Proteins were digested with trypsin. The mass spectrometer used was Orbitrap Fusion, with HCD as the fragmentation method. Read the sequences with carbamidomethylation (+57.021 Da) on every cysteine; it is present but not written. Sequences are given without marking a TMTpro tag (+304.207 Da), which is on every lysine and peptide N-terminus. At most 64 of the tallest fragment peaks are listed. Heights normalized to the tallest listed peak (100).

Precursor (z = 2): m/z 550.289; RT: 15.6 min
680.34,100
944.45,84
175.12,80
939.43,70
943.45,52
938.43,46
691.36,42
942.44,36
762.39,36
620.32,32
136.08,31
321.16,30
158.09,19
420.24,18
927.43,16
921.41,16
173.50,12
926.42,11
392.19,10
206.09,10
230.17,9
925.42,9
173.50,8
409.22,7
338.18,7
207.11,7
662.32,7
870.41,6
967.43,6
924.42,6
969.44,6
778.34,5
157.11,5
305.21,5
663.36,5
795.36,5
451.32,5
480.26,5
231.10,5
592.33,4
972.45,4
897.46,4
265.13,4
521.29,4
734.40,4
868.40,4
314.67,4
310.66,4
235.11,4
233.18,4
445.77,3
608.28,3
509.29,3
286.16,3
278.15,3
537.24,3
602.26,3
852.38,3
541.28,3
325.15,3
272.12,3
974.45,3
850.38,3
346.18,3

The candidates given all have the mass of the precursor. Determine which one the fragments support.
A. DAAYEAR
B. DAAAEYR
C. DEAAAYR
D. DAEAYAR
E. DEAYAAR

The peptide is DEAAAYR (C). The b and y ion matches total 3 for A, 5 for B, 9 for C, 7 for D and 5 for E.

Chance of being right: 98%
Peaks accounted for: {"y1": 175.12, "y2": 338.18, "y3": 409.22, "y4": 480.26, "y6": 680.34, "b1": 420.24, "b3": 620.32, "b4": 691.36, "b5": 762.39, "y1-H2O": 157.11, "y1-NH3": 158.09, "y2-NH3": 321.16, "y3-NH3": 392.19, "y6-H2O": 662.32, "a2": 521.29, "a3": 592.33, "a4": 663.36, "a5": 734.40, "precursor-H2O++": 541.28, "AY-CO internal": 207.11, "AY internal": 235.11, "EAA internal": 272.12, "imm(Y)": 136.08, "tag ion": 305.21}